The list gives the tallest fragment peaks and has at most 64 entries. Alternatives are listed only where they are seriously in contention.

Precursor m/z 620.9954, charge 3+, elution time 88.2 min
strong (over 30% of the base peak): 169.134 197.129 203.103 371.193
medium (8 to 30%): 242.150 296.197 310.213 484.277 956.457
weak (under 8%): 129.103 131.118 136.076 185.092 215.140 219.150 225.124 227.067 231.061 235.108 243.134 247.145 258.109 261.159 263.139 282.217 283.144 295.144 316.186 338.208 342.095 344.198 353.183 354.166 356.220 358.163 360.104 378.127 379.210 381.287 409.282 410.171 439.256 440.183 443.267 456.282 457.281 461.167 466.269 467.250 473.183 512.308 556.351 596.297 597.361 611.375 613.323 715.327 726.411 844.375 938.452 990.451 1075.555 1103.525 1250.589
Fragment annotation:
| m/z | ion |
|---|---|
| 203.103 | y2 |
| 197.129 | internal VP |
| 169.134 | internal VP-CO |
| 371.193 | b3 |
| 310.213 | internal PVI |
| 484.277 | b4 |
| 242.150 | b2 |
| 956.457 | b8 |
| 296.197 | internal VPV |
| 258.109 | internal QE |
| 1103.525 | b9 |
| 597.361 | b5 |
| 243.134 | internal EI |
| 409.282 | internal VPVI |
| 467.250 | b4-NH3 |
| 316.186 | y3 |
| 512.308 | y5 |
| 215.140 | internal EI-CO |
| 344.198 | internal FVP |
| 225.124 | b2-NH3 |
| 726.411 | b6 |
| 354.166 | b3-NH3 |
| 456.282 | a4 |
| 356.220 | internal EIL |
| 443.267 | internal FVPV |
| 185.092 | y2-H2O |
| 353.183 | b3-H2O |
| 219.150 | internal FV-CO |
| 342.095 | internal EDD-H2O |
| 247.145 | internal FV |
| 1250.589 | b10 |
| 360.104 | internal EDD |
| 410.171 | internal DFF |
| 231.061 | internal DD |
| 358.163 | internal LED |
| 466.269 | b4-H2O |
| 938.452 | b8-H2O |
| 295.144 | internal FF |
| 611.375 | y6 |
| 378.127 | internal DDF |
| 338.208 | internal EIL-H2O |
Ranking:
* IQEILEDDFFVPVIPS | 0.99
Monoisotopic mass: 1859.9557 Da
Precursor mass error: +4.7 ppm
Matched intensity: 85%
Backbone bonds with an ion: 11 of 15
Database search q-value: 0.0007
Observed mass: 1859.964 Da
Cleavage: one end was not made by the enzyme
Order taken from the database: I1-Q2, P12-V13, P15-S16

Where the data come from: Digested with trypsin. Precursors were fragmented using HCD.